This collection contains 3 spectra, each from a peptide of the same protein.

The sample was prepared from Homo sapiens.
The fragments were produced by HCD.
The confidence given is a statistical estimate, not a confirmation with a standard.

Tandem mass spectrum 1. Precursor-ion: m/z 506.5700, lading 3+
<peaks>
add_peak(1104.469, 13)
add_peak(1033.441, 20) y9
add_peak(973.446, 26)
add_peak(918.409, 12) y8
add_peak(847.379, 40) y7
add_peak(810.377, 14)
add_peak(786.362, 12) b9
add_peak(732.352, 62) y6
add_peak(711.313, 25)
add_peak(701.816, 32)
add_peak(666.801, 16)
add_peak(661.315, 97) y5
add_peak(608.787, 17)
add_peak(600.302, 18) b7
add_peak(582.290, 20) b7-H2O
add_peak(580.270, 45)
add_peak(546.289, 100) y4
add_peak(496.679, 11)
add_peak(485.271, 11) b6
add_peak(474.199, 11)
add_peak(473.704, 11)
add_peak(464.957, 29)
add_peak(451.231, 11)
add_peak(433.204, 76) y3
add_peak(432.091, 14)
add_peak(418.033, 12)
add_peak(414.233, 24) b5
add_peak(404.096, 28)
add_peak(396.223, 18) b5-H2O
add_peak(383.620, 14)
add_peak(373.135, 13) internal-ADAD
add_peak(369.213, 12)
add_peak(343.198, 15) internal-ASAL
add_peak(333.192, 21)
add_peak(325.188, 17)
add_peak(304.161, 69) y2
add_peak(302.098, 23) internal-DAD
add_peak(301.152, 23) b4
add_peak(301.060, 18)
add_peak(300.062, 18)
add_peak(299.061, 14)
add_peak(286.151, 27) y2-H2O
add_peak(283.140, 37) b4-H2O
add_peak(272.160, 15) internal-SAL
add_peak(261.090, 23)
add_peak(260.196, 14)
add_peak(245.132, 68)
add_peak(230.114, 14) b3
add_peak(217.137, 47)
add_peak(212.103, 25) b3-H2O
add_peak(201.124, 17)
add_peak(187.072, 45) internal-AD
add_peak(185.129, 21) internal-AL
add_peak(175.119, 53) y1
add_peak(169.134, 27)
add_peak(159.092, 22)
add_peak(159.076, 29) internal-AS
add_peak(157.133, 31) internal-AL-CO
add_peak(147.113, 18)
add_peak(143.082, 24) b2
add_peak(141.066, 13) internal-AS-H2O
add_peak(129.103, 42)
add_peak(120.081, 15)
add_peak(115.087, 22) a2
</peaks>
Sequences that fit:
  AASALADADADLEER	0.90

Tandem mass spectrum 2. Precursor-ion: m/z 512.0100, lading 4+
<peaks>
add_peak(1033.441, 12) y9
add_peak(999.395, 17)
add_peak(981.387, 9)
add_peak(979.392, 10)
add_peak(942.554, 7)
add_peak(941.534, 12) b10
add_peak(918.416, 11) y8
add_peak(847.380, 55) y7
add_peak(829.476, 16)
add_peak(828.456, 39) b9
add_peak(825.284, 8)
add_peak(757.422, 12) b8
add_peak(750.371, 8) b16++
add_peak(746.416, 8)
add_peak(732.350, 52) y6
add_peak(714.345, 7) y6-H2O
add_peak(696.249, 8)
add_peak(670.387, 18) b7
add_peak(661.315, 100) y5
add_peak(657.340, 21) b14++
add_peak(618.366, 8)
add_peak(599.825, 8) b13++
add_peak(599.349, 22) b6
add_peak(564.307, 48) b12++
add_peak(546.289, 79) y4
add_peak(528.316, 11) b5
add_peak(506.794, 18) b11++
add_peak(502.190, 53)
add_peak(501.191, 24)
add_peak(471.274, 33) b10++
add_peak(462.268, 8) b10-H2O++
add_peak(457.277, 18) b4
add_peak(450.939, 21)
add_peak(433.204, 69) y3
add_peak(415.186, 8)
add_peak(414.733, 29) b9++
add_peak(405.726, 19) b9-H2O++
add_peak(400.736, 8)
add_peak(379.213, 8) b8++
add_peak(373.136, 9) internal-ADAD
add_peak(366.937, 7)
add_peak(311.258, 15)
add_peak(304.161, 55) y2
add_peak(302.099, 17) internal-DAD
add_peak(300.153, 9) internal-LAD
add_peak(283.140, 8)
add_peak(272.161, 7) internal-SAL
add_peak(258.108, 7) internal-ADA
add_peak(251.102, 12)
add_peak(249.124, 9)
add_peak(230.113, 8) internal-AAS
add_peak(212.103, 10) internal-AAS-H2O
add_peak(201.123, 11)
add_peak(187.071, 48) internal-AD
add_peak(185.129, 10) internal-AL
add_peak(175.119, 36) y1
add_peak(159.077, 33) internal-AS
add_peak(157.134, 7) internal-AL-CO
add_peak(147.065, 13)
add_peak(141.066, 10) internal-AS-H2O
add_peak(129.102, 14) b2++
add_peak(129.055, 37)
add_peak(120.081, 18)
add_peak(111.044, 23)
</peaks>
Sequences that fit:
  KKAEAAASALADADADLEER	0.99

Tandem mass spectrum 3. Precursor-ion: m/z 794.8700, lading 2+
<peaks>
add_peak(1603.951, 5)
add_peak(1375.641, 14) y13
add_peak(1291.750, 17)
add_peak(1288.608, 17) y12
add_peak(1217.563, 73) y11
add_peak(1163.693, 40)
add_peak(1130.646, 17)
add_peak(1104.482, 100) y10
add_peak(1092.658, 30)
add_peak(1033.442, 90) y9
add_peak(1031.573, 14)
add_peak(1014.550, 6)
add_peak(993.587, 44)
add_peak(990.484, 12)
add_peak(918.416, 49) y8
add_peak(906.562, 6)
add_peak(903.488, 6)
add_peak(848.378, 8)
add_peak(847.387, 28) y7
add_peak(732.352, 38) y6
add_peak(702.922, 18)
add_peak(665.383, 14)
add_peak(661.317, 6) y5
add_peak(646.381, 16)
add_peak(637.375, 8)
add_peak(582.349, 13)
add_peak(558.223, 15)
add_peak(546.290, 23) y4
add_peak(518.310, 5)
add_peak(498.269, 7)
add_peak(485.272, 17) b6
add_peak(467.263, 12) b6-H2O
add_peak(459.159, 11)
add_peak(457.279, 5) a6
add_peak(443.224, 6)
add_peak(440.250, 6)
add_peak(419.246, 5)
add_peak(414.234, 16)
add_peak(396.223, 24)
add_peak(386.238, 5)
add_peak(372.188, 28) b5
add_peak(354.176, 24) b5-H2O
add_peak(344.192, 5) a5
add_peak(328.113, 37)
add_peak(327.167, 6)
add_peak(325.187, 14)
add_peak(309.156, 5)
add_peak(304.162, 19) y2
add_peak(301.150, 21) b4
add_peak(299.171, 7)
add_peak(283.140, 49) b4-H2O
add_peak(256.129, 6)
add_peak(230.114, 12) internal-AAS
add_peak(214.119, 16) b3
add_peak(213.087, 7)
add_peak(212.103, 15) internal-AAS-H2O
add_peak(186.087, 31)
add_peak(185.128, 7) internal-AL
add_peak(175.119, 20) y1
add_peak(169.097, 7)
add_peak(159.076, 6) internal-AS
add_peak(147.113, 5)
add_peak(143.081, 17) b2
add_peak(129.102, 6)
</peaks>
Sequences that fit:
  AAASALADADADLEER	0.90

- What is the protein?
  Charged multivesicular body protein 2a (CHMP2A, O43633).

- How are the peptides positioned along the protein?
  KKAEAAASALADADADLEER (196-215), AAASALADADADLEER (200-215), AASALADADADLEER (201-215).

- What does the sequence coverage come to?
  20 of 222 residues; coverage 9%.